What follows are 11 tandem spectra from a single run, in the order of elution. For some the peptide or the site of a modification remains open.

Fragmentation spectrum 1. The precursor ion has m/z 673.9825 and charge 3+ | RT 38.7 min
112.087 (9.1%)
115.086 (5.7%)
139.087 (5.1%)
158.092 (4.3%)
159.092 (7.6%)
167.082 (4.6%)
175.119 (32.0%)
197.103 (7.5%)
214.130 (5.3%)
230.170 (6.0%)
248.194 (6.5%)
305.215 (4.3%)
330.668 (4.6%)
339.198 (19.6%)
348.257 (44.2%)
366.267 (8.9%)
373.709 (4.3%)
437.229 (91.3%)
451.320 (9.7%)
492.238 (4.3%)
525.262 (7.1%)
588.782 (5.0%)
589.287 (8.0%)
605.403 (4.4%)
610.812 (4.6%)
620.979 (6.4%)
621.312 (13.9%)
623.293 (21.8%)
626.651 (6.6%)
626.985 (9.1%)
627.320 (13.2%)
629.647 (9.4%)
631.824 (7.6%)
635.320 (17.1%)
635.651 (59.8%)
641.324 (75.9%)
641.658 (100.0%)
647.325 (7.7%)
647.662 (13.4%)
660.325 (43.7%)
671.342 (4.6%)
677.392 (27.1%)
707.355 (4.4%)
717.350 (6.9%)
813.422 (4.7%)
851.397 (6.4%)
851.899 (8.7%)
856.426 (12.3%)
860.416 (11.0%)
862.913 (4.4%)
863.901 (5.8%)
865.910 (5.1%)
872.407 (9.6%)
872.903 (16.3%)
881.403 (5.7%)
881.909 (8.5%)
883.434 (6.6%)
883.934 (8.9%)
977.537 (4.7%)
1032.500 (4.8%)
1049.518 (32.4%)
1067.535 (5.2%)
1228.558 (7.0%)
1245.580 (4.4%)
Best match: [+304.2071]-RTDS[+79.9663]TSDGRPAWMR
How sure: medium, 80%
Close rivals: none close
Peak identities: 112.087 is Imm-R-NH3, 158.092 is y1-NH3, 159.092 is Imm-W, 175.119 is y1, 214.130 is internal GR, 305.215 is intact tag, 330.668 is y5^2, 339.198 is b3^2, 373.709 is b4-H3PO4^2, 437.229 is y7^2, 492.238 is y3, 525.262 is b7-H3PO4^2, 588.782 is y10^2, 623.293 is y11-H3PO4^2, 631.824 is b9-H3PO4^2, 641.324 is p-H3PO4^3, 641.658 is p-H3PO4^3 iso1, 660.325 is y5, 677.392 is b3, 856.426 is y7-NH3, 1049.518 is b7-H3PO4, 1245.580 is y11-H3PO4

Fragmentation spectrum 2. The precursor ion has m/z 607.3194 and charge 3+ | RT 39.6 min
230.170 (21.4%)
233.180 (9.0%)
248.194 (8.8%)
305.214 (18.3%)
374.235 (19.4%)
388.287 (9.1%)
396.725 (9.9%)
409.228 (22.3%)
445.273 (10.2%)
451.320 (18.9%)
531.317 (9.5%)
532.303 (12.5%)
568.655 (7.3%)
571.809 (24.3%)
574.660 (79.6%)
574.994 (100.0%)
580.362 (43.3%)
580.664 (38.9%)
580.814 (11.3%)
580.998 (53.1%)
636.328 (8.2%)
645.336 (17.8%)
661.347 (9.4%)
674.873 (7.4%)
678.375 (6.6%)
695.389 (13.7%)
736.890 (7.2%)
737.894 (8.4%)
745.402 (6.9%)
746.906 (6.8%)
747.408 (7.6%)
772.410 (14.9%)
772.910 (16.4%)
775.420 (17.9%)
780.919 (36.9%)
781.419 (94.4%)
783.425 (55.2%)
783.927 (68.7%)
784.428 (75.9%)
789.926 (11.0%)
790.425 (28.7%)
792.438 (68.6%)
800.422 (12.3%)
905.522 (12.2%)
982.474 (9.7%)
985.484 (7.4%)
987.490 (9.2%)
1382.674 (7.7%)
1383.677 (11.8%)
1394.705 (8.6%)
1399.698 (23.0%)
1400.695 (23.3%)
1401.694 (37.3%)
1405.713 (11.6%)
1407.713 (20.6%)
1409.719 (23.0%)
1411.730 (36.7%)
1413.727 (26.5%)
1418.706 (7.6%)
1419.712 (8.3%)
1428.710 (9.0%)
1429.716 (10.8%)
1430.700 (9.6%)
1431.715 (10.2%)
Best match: [+304.2071]-S[+79.9663]ASERLPDEK[+304.2071]
How sure: fairly high, 95%
Close rivals: none close
Peak identities: 305.214 is intact tag, 396.725 is y4^2, 409.228 is b5-H3PO4^2, 445.273 is b2-H3PO4, 451.320 is y1, 531.317 is y6^2, 532.303 is b3-H3PO4, 571.809 is b8-H3PO4^2, 574.660 is p-H3PO4^3, 574.994 is p-H3PO4^3 iso1, 580.362 is y2, 636.328 is b9-H3PO4^2, 661.347 is b4-H3PO4, 674.873 is y9^2, 695.389 is y3, 775.420 is y4-NH3, 792.438 is y4, 905.522 is y5

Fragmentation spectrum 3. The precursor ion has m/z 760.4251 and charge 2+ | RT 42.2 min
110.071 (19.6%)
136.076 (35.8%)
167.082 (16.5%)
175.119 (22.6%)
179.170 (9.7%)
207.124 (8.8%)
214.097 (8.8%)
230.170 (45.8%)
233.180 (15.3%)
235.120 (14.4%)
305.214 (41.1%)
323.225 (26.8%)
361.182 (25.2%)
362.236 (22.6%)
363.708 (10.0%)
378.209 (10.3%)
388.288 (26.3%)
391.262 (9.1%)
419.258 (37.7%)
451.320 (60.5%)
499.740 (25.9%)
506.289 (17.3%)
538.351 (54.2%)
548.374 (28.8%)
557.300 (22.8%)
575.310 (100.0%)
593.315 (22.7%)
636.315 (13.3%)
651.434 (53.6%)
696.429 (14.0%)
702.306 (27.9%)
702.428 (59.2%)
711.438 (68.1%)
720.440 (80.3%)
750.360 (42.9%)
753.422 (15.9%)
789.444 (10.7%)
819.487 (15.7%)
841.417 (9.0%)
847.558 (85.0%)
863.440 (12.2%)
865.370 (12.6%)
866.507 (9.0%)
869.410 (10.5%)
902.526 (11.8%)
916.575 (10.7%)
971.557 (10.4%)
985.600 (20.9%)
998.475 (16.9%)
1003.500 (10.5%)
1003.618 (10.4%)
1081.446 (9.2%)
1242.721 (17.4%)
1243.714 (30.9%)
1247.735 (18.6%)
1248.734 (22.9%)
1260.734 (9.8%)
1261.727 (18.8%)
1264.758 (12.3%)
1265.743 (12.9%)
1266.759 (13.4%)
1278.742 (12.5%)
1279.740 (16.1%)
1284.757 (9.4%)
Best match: [+304.2071]-NSS[+79.9663]PVLSK[+304.2071]
How sure: high, 99%
Close rivals: none close
Peak identities: 305.214 is intact tag, 391.262 is a1, 419.258 is b1, 451.320 is y1, 506.289 is b2, 538.351 is y2, 575.310 is b3-H3PO4, 651.434 is y3, 711.438 is p-H3PO4^2, 841.417 is a5, 847.558 is y5, 869.410 is b5, 916.575 is y6-H3PO4, 1003.618 is y7-H3PO4

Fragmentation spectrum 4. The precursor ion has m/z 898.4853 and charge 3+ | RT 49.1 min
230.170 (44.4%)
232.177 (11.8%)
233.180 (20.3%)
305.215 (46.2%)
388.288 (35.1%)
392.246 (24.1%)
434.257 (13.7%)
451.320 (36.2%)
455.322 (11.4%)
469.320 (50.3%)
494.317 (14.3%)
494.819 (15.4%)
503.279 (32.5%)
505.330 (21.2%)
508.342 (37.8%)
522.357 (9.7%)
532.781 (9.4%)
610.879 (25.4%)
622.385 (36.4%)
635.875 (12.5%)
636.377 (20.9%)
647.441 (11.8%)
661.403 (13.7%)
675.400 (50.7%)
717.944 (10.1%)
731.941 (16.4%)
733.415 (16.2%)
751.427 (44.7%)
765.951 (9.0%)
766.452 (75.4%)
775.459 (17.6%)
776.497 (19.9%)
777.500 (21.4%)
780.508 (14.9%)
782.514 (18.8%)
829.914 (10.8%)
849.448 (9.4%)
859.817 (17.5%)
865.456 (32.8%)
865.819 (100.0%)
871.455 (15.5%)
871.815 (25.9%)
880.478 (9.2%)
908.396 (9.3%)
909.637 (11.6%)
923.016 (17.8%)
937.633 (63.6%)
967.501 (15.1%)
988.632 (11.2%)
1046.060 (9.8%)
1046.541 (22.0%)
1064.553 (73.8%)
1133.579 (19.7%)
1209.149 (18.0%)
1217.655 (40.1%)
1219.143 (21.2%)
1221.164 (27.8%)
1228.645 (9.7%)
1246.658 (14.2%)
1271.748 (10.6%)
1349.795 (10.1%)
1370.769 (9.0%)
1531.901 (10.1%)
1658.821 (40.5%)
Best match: [+304.2071]-SLK[+304.2071]PGEELS[+79.9663]PTDENGK[+304.2071]
How sure: fairly high, 90%
Close rivals: none close
Peak identities: 305.215 is intact tag, 392.246 is b1, 451.320 is y1, 469.320 is b3^2, 505.330 is b2, 508.342 is y2, 532.781 is y7^2, 610.879 is b6^2, 622.385 is y3, 675.400 is b7^2, 731.941 is b8^2, 733.415 is y4-H2O, 751.427 is y4, 766.452 is b9-H3PO4^2, 829.914 is y13-H3PO4^2, 865.819 is p-H3PO4^3, 909.637 is a3, 923.016 is b12-H3PO4^2, 937.633 is b3, 967.501 is y6, 1046.060 is y14-H3PO4^2, 1046.541 is y7-H2O, 1064.553 is y7, 1133.579 is y8-H3PO4, 1246.658 is y9-H3PO4, 1349.795 is b7, 1531.901 is b9-H3PO4, 1658.821 is y13-H3PO4

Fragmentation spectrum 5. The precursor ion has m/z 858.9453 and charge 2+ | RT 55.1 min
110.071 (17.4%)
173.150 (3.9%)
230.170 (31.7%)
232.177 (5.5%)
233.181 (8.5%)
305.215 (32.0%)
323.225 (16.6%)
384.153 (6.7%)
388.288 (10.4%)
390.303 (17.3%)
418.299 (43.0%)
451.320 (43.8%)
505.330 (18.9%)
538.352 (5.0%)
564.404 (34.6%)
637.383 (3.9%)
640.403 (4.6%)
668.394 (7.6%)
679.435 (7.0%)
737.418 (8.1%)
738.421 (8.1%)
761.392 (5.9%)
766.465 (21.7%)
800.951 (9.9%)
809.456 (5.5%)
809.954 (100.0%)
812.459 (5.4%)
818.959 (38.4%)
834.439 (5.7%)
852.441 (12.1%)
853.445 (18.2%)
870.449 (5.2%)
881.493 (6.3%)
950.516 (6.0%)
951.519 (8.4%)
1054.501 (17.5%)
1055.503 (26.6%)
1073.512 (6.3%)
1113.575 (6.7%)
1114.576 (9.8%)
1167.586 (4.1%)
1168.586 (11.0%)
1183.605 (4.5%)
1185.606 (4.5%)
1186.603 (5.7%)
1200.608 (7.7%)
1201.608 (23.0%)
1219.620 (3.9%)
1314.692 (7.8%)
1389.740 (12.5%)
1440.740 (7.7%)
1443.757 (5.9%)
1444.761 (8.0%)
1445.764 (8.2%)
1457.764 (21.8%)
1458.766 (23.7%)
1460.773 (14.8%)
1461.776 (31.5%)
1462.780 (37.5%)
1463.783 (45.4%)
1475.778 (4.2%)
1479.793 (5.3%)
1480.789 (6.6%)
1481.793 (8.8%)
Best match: [+304.2071]-LSYS[+79.9663]DSDLK[+304.2071] isolated at M+1
How sure: high, 99%
Close rivals: none close
Peak identities: 305.215 is intact tag, 390.303 is a1, 418.299 is b1, 451.320 is y1, 505.330 is b2, 564.404 is y2, 640.403 is a3, 668.394 is b3, 679.435 is y3, 737.418 is b4-H3PO4, 738.421 is b4-H3PO4 iso1, 766.465 is y4, 809.456 is p-H3PO4^2, 809.954 is p-H3PO4^2 iso1, 852.441 is b5-H3PO4, 853.445 is b5-H3PO4 iso1, 881.493 is y5, 950.516 is y6-H3PO4, 951.519 is y6-H3PO4 iso1, 1054.501 is b7-H3PO4, 1055.503 is b7-H3PO4 iso1, 1113.575 is y7-H3PO4, 1114.576 is y7-H3PO4 iso1, 1167.586 is b8-H3PO4, 1168.586 is b8-H3PO4 iso1, 1200.608 is y8-H3PO4, 1201.608 is y8-H3PO4 iso1

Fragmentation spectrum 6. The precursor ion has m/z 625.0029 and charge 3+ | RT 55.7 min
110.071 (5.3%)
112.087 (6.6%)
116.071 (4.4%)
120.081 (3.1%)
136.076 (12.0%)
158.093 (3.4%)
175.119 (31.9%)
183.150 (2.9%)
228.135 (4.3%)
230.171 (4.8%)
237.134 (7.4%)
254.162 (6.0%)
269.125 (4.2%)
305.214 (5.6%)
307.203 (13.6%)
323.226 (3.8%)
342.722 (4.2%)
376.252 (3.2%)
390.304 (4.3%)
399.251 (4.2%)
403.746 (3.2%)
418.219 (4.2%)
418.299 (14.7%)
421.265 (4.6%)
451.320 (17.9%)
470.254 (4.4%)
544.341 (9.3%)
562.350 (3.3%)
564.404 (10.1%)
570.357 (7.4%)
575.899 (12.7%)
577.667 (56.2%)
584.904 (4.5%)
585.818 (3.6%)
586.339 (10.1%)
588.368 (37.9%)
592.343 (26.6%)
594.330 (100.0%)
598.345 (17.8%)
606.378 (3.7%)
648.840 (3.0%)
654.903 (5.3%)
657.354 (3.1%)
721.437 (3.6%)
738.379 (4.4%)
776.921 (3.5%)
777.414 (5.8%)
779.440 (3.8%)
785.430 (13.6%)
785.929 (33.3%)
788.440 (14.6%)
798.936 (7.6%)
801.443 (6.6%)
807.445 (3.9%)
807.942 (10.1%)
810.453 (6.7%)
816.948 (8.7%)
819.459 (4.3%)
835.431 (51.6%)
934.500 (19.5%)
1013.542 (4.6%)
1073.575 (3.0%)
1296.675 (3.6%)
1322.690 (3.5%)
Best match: [+304.2071]-LTS[+79.9663]PRVPLSAYER
How sure: high, 98%
Close rivals: none close
Peak identities: 112.087 is Imm-R-NH3, 136.076 is Imm-Y, 158.093 is y1-NH3, 175.119 is y1, 254.162 is internal PR, 305.214 is intact tag, 390.304 is a1, 418.219 is y7^2, 418.299 is b1, 421.265 is b5-H3PO4^2, 470.254 is b5^2, 585.818 is y10-NH3^2, 588.368 is b3-H3PO4, 592.343 is p-H3PO4^3, 594.330 is y10^2, 654.903 is b10-H3PO4^2, 738.379 is y6, 785.430 is b11^2, 835.431 is y7, 934.500 is y8, 1073.575 is y9-NH3

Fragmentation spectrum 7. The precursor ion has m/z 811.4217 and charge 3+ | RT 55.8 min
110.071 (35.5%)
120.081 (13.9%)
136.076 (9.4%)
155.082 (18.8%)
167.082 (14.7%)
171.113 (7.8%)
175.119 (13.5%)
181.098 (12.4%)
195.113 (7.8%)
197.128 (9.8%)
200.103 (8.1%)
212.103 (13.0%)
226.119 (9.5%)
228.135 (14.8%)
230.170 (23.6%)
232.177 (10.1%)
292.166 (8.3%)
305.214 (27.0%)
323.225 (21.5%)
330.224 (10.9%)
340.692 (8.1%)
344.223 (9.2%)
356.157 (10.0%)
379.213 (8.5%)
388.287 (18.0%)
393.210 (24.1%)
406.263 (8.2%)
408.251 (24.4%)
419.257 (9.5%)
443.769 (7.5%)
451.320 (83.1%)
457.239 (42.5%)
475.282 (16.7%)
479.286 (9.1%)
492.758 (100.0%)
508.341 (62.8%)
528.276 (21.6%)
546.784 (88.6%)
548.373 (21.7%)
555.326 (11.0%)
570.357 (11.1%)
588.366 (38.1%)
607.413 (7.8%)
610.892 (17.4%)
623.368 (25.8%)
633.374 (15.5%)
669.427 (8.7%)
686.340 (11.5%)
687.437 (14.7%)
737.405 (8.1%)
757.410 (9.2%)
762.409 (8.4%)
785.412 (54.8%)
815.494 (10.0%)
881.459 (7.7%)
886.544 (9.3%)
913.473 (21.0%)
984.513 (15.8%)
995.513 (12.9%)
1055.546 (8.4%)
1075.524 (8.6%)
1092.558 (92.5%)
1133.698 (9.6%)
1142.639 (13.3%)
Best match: [+304.2071]-TS[+79.9663]IVQAAAGGVPGGGSNN[+0.9840]GK[+304.2071] isolated at M+1
How sure: fairly high, 90%
Close rivals: none close
Peak identities: 155.082 is internal PG, 197.128 is internal VP, 200.103 is internal QA, 212.103 is internal PGG, 228.135 is internal VQ, 305.214 is intact tag, 356.157 is internal PGGGS, 406.263 is b1, 451.320 is y1, 475.282 is b2-H3PO4, 508.341 is y2, 546.784 is y9^2, 588.366 is b3-H3PO4, 623.368 is y3, 686.340 is b3, 687.437 is b4-H3PO4, 737.405 is y4, 785.412 is b4, 815.494 is b5-H3PO4, 881.459 is y6, 913.473 is b5, 984.513 is b6, 995.513 is y8, 1055.546 is b7, 1075.524 is y9-NH3, 1092.558 is y9, 1142.639 is b10-H3PO4

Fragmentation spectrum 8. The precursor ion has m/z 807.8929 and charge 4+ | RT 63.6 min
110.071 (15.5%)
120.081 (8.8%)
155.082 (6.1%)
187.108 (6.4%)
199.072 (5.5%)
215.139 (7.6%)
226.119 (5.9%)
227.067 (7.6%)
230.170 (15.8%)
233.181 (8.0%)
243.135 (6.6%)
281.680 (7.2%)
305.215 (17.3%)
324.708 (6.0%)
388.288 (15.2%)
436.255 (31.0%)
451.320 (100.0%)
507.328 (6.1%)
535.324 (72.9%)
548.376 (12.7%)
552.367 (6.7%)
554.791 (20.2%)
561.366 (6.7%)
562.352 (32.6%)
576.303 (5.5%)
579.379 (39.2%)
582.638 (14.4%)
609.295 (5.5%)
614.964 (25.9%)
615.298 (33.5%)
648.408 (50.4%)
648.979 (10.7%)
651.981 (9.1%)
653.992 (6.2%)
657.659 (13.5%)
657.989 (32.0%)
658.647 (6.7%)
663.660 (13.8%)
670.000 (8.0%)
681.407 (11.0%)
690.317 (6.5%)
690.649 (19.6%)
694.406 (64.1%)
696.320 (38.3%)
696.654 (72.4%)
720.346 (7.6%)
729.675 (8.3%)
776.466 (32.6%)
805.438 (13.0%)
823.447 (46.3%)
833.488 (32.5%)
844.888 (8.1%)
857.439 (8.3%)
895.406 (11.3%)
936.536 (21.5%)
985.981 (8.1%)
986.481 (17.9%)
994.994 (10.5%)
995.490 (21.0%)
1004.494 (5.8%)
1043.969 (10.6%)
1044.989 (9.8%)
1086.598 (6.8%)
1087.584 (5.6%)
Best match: [+304.2071]-MVIQGPSS[+79.9663]PQGEAMVT[+79.9663]DVLEDQK[+304.2071] isolated at M+1
How sure: low, 45%
Close rivals: [+304.2071]-MVIQGPS[+79.9663]S[+79.9663]PQGEAMVTDVLEDQK[+304.2071] isolated at M+1 - very low, 35%; [+304.2071]-MVIQGPS[+79.9663]SPQGEAMVT[+79.9663]DVLEDQK[+304.2071] isolated at M+1 - very low, 15%
The fragments leave the site open.
Peak identities under the best match: 155.082 is internal GP, 215.139 is internal LE-CO, 226.119 is internal PQ, 243.135 is internal LE, 281.680 is y2-NH3^2, 305.215 is intact tag, 436.255 is b1, 451.320 is y1, 507.328 is a2, 535.324 is b2, 561.366 is y2-H2O, 562.352 is y2-NH3, 579.379 is y2, 648.408 is b3, 694.406 is y3, 776.466 is b4, 805.438 is y4-H2O, 823.447 is y4, 833.488 is b5, 936.536 is y5, 1086.598 is b8-H3PO4

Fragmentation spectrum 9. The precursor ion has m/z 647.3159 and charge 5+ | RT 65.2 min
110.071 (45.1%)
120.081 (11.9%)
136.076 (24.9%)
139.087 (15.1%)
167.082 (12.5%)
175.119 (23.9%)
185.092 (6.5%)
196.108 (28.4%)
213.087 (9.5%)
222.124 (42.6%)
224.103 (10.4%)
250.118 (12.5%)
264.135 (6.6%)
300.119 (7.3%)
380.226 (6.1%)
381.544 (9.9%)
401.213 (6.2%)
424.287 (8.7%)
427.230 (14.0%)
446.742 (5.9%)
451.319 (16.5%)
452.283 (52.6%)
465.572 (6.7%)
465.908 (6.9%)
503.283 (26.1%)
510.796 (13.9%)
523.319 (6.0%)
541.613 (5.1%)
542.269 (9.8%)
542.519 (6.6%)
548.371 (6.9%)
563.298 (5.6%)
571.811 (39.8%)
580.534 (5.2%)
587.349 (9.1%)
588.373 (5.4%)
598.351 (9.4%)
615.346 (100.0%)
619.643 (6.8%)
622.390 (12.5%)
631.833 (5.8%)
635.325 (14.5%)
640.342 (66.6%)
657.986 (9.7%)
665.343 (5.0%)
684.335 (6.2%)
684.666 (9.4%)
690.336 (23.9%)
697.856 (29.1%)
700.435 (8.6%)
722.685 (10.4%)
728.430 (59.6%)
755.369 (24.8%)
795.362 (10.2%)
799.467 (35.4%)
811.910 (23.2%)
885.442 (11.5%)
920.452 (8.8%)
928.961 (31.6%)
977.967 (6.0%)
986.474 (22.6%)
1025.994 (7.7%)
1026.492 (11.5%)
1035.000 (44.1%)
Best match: [+304.2071]-FYLATS[+79.9663]PPDSFLDDHHLTRPHPER
How sure: fairly high, 95%
Close rivals: [+304.2071]-FYLAT[+79.9663]SPPDSFLDDHHLTRPHPER - very low, 5%
The fragments leave the site open.
Peak identities under the best match: 110.071 is Imm-H, 120.081 is Imm-F, 136.076 is Imm-Y, 175.119 is y1, 185.092 is internal PD-CO, 213.087 is internal PD, 300.119 is internal PDS, 381.544 is y9^3, 401.213 is y3, 424.287 is a1, 427.230 is y10^3, 446.742 is y7^2, 452.283 is b1, 465.572 is y11^3, 465.908 is y11^3 iso1, 503.283 is y8^2, 541.613 is y13^3, 563.298 is y9-NH3^2, 571.811 is y9^2, 587.349 is a2, 615.346 is b2, 619.643 is y15^3, 631.833 is y10-NH3^2, 635.325 is y5, 640.342 is y10^2, 657.986 is y16^3, 690.336 is y17^3, 697.856 is y11^2, 700.435 is a3, 722.685 is y18^3, 728.430 is b3, 755.369 is y12^2, 799.467 is b4, 811.910 is y13^2, 885.442 is y14^2, 920.452 is y15-NH3^2, 928.961 is y15^2, 977.967 is y16-NH3^2, 986.474 is y16^2, 1025.994 is y17-H2O^2, 1026.492 is y17-NH3^2, 1035.000 is y17^2

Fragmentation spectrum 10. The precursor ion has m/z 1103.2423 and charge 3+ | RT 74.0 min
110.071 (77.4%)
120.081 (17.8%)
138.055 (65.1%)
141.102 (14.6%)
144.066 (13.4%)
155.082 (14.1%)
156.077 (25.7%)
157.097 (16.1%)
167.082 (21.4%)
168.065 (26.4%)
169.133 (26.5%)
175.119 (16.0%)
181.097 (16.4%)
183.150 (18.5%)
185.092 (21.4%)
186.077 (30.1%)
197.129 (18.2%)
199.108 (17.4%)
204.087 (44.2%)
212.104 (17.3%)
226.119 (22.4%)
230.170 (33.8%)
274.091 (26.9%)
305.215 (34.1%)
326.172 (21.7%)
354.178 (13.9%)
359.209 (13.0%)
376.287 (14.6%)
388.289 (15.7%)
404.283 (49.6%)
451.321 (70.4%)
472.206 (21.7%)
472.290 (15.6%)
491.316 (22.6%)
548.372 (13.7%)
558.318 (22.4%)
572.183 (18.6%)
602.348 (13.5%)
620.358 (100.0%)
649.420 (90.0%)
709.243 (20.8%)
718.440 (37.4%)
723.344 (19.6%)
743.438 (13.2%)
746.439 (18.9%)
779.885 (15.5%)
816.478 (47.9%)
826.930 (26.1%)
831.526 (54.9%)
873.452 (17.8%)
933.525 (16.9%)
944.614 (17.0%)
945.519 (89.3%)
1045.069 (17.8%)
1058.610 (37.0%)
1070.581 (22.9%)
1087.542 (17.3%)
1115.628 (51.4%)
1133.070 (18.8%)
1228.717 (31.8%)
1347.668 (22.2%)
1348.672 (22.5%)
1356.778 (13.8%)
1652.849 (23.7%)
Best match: [+304.2071]-VSEPVEIGIQVTPDEDDHLLS[+79.9663]PTK[+304.2071] isolated at M+1
How sure: high, 99%
Close rivals: none close
Peak identities: 110.071 is Imm-H, 169.133 is internal PV-CO, 181.097 is internal TP-H2O, 197.129 is internal PV, 199.108 is internal TP, 305.215 is intact tag, 326.172 is internal EPV, 376.287 is a1, 404.283 is b1, 451.321 is y1, 491.316 is b2, 572.183 is internal PDEDD, 602.348 is b3-H2O, 620.358 is b3, 649.420 is y3, 709.243 is internal PDEDDH, 718.440 is y4-H3PO4, 816.478 is b5, 826.930 is y12-H3PO4^2, 831.526 is y5-H3PO4, 944.614 is y6-H3PO4, 945.519 is b6, 1058.610 is b7, 1087.542 is y16-H2O^2, 1115.628 is b8, 1133.070 is b18^2, 1228.717 is b9, 1356.778 is b10, 1652.849 is y12-H3PO4

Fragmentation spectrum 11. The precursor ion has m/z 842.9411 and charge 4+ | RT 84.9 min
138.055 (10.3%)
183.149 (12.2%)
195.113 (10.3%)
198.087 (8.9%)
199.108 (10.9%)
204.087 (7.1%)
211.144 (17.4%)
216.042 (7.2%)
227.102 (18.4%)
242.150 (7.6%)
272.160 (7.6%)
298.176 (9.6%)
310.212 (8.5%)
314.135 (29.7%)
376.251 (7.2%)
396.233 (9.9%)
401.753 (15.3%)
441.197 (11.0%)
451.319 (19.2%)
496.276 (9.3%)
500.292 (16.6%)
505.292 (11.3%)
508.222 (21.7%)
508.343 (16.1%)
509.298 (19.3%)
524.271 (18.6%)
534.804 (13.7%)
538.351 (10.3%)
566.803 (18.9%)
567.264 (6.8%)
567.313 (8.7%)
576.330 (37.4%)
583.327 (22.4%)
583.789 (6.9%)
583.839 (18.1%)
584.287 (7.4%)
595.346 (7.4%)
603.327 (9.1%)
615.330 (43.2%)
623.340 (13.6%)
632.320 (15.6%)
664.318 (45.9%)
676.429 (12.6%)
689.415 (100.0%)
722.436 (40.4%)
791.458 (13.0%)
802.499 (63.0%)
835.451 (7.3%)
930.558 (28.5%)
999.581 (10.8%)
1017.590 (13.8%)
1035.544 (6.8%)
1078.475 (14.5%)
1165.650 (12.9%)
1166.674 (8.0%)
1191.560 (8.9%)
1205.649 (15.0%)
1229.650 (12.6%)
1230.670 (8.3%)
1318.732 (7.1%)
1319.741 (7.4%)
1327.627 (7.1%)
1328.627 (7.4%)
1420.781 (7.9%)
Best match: [+304.2071]-AEALLQSMGLTPESPIVPPPM[+15.9949]S[+79.9663]PSSK[+304.2071]
How sure: high, 99%
Close rivals: none close
Peak identities: 183.149 is internal PI-CO, 195.113 is internal PP, 199.108 is internal TP, 211.144 is internal PI, 227.102 is internal PE, 242.150 is internal LQ, 272.160 is internal GLT, 298.176 is internal SPI, 310.212 is internal PIV, 314.135 is internal PES, 376.251 is b1, 396.233 is y5-H3PO4^2, 451.319 is y1, 505.292 is b2, 524.271 is internal PESPI, 538.351 is y2, 566.803 is y8-H3PO4^2, 567.264 is y7^2, 576.330 is b3, 615.330 is y9-H3PO4^2, 623.340 is internal PESPIV, 632.320 is y9-CH4SO^2, 664.318 is y9^2, 689.415 is b4, 722.436 is y4, 791.458 is y5-H3PO4, 802.499 is b5, 930.558 is b6, 999.581 is b7-H2O, 1017.590 is b7, 1035.544 is y7-H3PO4, 1205.649 is b9, 1229.650 is y9-H3PO4, 1318.732 is b10, 1319.741 is b10 iso1, 1327.627 is y9, 1328.627 is y9 iso1

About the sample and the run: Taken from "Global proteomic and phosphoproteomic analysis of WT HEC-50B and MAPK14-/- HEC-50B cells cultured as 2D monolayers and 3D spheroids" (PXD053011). Origin (species): Homo sapiens. Experimental condition: strain: HEC-50B; material: cells; time: 12 days culture; extract: phosphopeptides (Fe-NTA enrichment); mixed conditions: wild type and MAPK14 knockout, 2D monolayer and 3D spheroid; fraction: 1. The protease here was trypsin. Spectra from Orbitrap Exploris 480, fragmentation method HCD.